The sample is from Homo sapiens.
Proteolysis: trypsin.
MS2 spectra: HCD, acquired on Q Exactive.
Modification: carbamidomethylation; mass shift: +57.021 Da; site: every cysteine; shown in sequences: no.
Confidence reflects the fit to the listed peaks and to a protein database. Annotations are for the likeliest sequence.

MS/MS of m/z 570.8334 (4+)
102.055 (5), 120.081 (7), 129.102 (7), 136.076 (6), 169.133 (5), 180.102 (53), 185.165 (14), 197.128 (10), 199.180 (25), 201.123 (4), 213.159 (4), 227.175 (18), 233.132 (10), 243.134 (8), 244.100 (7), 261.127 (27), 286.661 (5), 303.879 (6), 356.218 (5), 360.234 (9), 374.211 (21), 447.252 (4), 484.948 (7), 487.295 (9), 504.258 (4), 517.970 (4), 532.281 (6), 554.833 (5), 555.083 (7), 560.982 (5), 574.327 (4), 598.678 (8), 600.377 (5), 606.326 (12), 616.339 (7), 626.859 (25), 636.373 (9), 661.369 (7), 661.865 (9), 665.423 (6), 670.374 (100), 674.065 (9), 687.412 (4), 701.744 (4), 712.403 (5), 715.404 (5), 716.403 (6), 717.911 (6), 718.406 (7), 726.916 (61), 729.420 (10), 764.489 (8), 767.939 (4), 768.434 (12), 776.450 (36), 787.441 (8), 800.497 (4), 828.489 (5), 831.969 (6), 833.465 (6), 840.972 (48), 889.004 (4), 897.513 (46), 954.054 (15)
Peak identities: y3 +RGK at 360.234, y5++ +PD at 286.661, y9+++ at 356.218, y11++ +GE at 626.859, y12++ +S at 670.374, y12+++ at 447.252, y13++ +I at 726.916, y13+++ at 484.948, y14++ +V at 776.450, y14+++ at 517.970, y15++ +E at 840.972, y15+++ at 560.982, y16++ +L at 897.513, y16+++ at 598.678, y17++ +L at 954.054, y17+++ at 636.373, y18+++ +L at 674.065, b2 +LM[+15.9949] at 261.127, b3 +L at 374.211, b4 +L at 487.295, b5 +L at 600.377, b6 +E at 729.420, b7 +V at 828.489, y1-H2O at 129.102, y12-H2O++ at 661.369, y12-NH3++ at 661.865, y13-H2O++ at 717.911, y13-NH3++ at 718.406, y14-NH3++ at 767.939, y15-H2O++ at 831.969, y16-NH3++ at 889.004, b2-CH4SO at 197.128, b6-CH4SO at 665.423, b7-CH4SO at 764.489, a2 at 233.132, a7 at 800.497, prec-CH4SO++++ at 554.833, VI-CO internal at 185.165, LL-CO internal at 199.180, IS internal at 201.123, VI internal at 213.159, LL internal at 227.175, LE internal at 243.134, immonium E at 102.055, prec-CH4SO++++ isotope at 555.083
Proposed peptide: LM[+15.9949]LLLEVISGERLPKPDRGK 0.95
Molecular formula: C101H178N28O29S
Bond coverage: 11 of 19
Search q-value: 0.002
Species: Homo sapiens
Neutral mass: 2279.304 Da
Residues whose order the peaks leave open: L1-M2, G10-E11, R12-K15, P16-D17, R18-K20